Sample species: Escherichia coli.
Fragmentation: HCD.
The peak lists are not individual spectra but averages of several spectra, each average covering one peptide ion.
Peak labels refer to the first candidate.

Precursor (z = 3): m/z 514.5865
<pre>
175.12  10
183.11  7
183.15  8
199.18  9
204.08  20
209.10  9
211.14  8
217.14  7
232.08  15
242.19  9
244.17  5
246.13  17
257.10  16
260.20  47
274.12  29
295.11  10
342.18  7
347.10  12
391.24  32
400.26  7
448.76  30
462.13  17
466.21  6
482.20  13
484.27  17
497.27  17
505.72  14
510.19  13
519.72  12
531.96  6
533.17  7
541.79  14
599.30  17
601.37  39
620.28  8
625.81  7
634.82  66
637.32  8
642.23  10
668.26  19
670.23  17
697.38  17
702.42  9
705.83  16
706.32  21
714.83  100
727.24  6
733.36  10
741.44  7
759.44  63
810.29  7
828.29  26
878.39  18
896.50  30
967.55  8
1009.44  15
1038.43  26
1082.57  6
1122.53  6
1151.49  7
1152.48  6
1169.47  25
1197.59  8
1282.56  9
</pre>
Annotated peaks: [(714.83, "y13++"), (634.82, "y12++"), (759.44, "y7+"), (260.20, "y2+"), (601.37, "y5+"), (391.24, "y3+"), (448.76, "y8++"), (896.50, "y8+"), (274.12, "b2+"), (1038.43, "b10+"), (706.32, "y13-NH3++"), (204.08, "internal C[+57.0215]A-CO"), (599.30, "y11++"), (462.13, "internal C[+57.0215]ADD"), (484.27, "y9++"), (246.13, "a2+"), (705.83, "y13-H2O++"), (232.08, "internal C[+57.0215]A"), (541.79, "y10++"), (519.72, "b10++"), (347.10, "internal C[+57.0215]AD"), (209.10, "internal AH"), (1282.56, "b12+"), (242.19, "y2-H2O+"), (702.42, "y6+"), (211.14, "internal PI"), (183.15, "internal PI-CO"), (1197.59, "y11+"), (625.81, "y12-H2O++"), (741.44, "y7-H2O+"), (342.18, "internal PIM"), (1082.57, "y10+")]
Putative peptide: IC[+57.0215]ADDAHGTPIMLK, probability 99%
Order not fixed by the main ion series: L13-K14